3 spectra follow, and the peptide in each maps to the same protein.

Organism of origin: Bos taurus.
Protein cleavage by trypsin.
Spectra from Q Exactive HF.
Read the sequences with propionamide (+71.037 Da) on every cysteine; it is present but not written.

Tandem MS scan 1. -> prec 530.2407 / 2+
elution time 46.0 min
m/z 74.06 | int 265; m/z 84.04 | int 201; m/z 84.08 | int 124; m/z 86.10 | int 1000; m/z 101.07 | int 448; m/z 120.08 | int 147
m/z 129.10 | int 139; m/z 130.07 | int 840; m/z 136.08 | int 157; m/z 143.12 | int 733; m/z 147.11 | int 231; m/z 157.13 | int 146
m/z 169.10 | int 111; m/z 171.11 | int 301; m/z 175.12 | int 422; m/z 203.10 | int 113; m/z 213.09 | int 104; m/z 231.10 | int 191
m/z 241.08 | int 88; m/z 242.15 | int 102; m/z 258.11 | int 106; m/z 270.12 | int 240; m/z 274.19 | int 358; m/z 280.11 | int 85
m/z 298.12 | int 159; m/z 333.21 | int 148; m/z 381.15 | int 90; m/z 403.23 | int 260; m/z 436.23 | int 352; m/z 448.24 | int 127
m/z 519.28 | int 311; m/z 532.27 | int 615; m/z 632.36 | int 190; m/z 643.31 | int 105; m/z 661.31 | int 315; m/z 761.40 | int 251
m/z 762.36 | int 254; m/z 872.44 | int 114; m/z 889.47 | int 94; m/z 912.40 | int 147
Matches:
  (pyro)-QWTEEEVR, near certain
Assignments:
m/z 74.06 | int 265 | label immonium T; m/z 84.04 | int 201 | label a1; m/z 84.08 | int 124 | label ?; m/z 86.10 | int 1000 | label ?; m/z 101.07 | int 448 | label immonium Q; m/z 120.08 | int 147 | label ?
m/z 129.10 | int 139 | label ?; m/z 130.07 | int 840 | label ?; m/z 136.08 | int 157 | label ?; m/z 143.12 | int 733 | label ?; m/z 147.11 | int 231 | label ?; m/z 157.13 | int 146 | label ?
m/z 169.10 | int 111 | label ?; m/z 171.11 | int 301 | label ?; m/z 175.12 | int 422 | label y1; m/z 203.10 | int 113 | label ?; m/z 213.09 | int 104 | label ?; m/z 231.10 | int 191 | label ?
m/z 241.08 | int 88 | label ?; m/z 242.15 | int 102 | label ?; m/z 258.11 | int 106 | label ?; m/z 270.12 | int 240 | label a2; m/z 274.19 | int 358 | label y2; m/z 280.11 | int 85 | label b2-H2O
m/z 298.12 | int 159 | label b2; m/z 333.21 | int 148 | label ?; m/z 381.15 | int 90 | label b3-H2O; m/z 403.23 | int 260 | label y3; m/z 436.23 | int 352 | label ?; m/z 448.24 | int 127 | label ?
m/z 519.28 | int 311 | label ?; m/z 532.27 | int 615 | label y4; m/z 632.36 | int 190 | label ?; m/z 643.31 | int 105 | label y5-H2O; m/z 661.31 | int 315 | label y5; m/z 761.40 | int 251 | label ?
m/z 762.36 | int 254 | label y6; m/z 872.44 | int 114 | label ?; m/z 889.47 | int 94 | label ?; m/z 912.40 | int 147 | label ?

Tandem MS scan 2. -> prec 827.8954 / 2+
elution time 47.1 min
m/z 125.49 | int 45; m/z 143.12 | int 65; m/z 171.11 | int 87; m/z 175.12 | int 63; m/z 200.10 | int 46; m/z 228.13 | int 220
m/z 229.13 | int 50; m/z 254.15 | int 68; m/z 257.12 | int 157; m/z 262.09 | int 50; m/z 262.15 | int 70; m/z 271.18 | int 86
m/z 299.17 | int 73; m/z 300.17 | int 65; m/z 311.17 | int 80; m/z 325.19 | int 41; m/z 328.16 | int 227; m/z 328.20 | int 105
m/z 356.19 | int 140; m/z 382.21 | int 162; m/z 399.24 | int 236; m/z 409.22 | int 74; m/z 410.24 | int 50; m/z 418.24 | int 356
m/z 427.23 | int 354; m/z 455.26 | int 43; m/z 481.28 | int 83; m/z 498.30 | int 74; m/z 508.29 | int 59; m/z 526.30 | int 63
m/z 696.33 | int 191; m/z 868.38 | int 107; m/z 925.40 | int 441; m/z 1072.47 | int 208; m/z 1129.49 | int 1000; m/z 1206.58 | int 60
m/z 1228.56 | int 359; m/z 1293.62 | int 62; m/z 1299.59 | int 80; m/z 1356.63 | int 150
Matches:
  VAGAGAVGFGGDYDGVSR, near certain
Assignments:
m/z 125.49 | int 45 | label ?; m/z 143.12 | int 65 | label a2; m/z 171.11 | int 87 | label b2; m/z 175.12 | int 63 | label y1; m/z 200.10 | int 46 | label internal AGA; m/z 228.13 | int 220 | label b3
m/z 229.13 | int 50 | label ?; m/z 254.15 | int 68 | label ?; m/z 257.12 | int 157 | label internal AGAG; m/z 262.09 | int 50 | label ?; m/z 262.15 | int 70 | label y2; m/z 271.18 | int 86 | label a4
m/z 299.17 | int 73 | label b4; m/z 300.17 | int 65 | label ?; m/z 311.17 | int 80 | label ?; m/z 325.19 | int 41 | label ?; m/z 328.16 | int 227 | label ?; m/z 328.20 | int 105 | label a5
m/z 356.19 | int 140 | label b5; m/z 382.21 | int 162 | label ?; m/z 399.24 | int 236 | label a6; m/z 409.22 | int 74 | label b6-H2O; m/z 410.24 | int 50 | label ?; m/z 418.24 | int 356 | label y4
m/z 427.23 | int 354 | label b6; m/z 455.26 | int 43 | label ?; m/z 481.28 | int 83 | label ?; m/z 498.30 | int 74 | label a7; m/z 508.29 | int 59 | label b7-H2O; m/z 526.30 | int 63 | label b7
m/z 696.33 | int 191 | label y6; m/z 868.38 | int 107 | label y8; m/z 925.40 | int 441 | label y9; m/z 1072.47 | int 208 | label y10; m/z 1129.49 | int 1000 | label y11; m/z 1206.58 | int 60 | label ?
m/z 1228.56 | int 359 | label y12; m/z 1293.62 | int 62 | label ?; m/z 1299.59 | int 80 | label y13; m/z 1356.63 | int 150 | label y14

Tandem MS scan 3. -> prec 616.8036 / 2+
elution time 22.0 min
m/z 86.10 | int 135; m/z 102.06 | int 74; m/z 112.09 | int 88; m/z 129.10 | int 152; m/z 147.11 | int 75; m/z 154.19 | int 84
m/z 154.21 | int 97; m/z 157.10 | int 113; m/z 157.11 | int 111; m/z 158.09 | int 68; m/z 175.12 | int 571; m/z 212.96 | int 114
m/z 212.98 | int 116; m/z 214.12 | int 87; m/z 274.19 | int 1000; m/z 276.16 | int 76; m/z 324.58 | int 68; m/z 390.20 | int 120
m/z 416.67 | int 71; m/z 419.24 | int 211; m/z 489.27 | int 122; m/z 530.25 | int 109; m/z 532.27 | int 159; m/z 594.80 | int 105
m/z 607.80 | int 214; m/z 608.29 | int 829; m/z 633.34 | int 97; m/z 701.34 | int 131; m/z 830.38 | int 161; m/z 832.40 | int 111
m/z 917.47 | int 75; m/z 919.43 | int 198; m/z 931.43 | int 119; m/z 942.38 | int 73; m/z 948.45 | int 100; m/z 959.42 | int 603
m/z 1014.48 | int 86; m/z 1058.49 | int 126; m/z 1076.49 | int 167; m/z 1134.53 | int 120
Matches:
  RQWTEEEVR, near certain
Assignments:
m/z 86.10 | int 135 | label ?; m/z 102.06 | int 74 | label immonium E; m/z 112.09 | int 88 | label immonium R-NH3; m/z 129.10 | int 152 | label ?; m/z 147.11 | int 75 | label ?; m/z 154.19 | int 84 | label ?
m/z 154.21 | int 97 | label ?; m/z 157.10 | int 113 | label ?; m/z 157.11 | int 111 | label y1-H2O; m/z 158.09 | int 68 | label y1-NH3; m/z 175.12 | int 571 | label y1; m/z 212.96 | int 114 | label ?
m/z 212.98 | int 116 | label ?; m/z 214.12 | int 87 | label ?; m/z 274.19 | int 1000 | label y2; m/z 276.16 | int 76 | label ?; m/z 324.58 | int 68 | label ?; m/z 390.20 | int 120 | label ?
m/z 416.67 | int 71 | label ?; m/z 419.24 | int 211 | label ?; m/z 489.27 | int 122 | label ?; m/z 530.25 | int 109 | label ?; m/z 532.27 | int 159 | label y4; m/z 594.80 | int 105 | label ?
m/z 607.80 | int 214 | label prec-H2O 2+; m/z 608.29 | int 829 | label prec-NH3 2+; m/z 633.34 | int 97 | label ?; m/z 701.34 | int 131 | label b5; m/z 830.38 | int 161 | label b6; m/z 832.40 | int 111 | label ?
m/z 917.47 | int 75 | label ?; m/z 919.43 | int 198 | label ?; m/z 931.43 | int 119 | label a7; m/z 942.38 | int 73 | label b7-NH3; m/z 948.45 | int 100 | label y7; m/z 959.42 | int 603 | label b7
m/z 1014.48 | int 86 | label ?; m/z 1058.49 | int 126 | label b8; m/z 1076.49 | int 167 | label y8; m/z 1134.53 | int 120 | label ?
Another precursor seems to contribute: VGGTSDVEVNEK [z=2] - 147.11 (y1), 157.10 (b2), 214.12 (b3), 276.16 (y2), 390.20 (y3), 489.27 (y4), 832.40 (y7), 919.43 (y8), 1134.53 (y11)

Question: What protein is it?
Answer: Dipeptidase 1 (DPEP1, Q3SZM7).

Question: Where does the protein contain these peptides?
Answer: VAGAGAVGFGGDYDGVSR (293-310), RQWTEEEVR (331-339), QWTEEEVR (332-339).

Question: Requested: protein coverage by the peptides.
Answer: That is 27 of 410 residues, so 7%.